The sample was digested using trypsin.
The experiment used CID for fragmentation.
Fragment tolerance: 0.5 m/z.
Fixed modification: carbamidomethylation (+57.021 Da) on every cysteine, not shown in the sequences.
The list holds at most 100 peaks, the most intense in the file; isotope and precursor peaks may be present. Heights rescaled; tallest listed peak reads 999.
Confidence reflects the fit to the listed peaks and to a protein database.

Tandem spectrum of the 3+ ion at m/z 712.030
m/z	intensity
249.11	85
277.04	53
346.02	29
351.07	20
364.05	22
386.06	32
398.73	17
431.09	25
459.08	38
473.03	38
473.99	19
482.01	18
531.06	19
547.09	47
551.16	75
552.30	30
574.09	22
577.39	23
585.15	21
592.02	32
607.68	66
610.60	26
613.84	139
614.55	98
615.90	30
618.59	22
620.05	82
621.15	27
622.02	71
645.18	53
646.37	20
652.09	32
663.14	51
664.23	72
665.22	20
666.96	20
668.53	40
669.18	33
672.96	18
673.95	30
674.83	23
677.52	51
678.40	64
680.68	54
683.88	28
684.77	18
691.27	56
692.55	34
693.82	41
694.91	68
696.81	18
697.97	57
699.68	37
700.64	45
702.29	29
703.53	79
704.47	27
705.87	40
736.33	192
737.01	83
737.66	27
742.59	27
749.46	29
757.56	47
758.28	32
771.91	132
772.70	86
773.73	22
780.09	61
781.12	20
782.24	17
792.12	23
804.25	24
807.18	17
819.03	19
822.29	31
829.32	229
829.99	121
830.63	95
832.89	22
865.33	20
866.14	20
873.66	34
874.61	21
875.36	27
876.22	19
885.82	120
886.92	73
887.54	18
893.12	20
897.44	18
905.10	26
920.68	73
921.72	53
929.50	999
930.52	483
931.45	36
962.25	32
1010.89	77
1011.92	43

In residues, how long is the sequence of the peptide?
A total of 19 residues.

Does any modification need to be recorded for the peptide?
Nope.

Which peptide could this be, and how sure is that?
LYSLDAGSIIHALCFSPNR [85%]; or something unlisted [15%]

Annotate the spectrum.
a2 at 249.11 | b2 at 277.04 | b3 at 364.05 | y3 at 386.06 | y4 at 473.03 | b5 at 592.02 | y5 at 620.05 | b6 at 663.14 | y13++ at 736.33 | y14++ at 771.91 | y6 at 780.09 | y6 isotope at 781.12 | y15++ at 829.32 | y16++ at 885.82 | y17++ at 929.50

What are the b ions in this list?
b2, b3, b5 and b6.

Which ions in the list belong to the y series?
y3, y4, y5, y6, y13, y14, y15, y16 and y17.

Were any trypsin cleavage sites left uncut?
Zero missed sites.

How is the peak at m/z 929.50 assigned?
The annotation at m/z 929.50 is y17++, which stands for the last 17 residues (SLDAGSIIHALCFSPNR), charge 2+.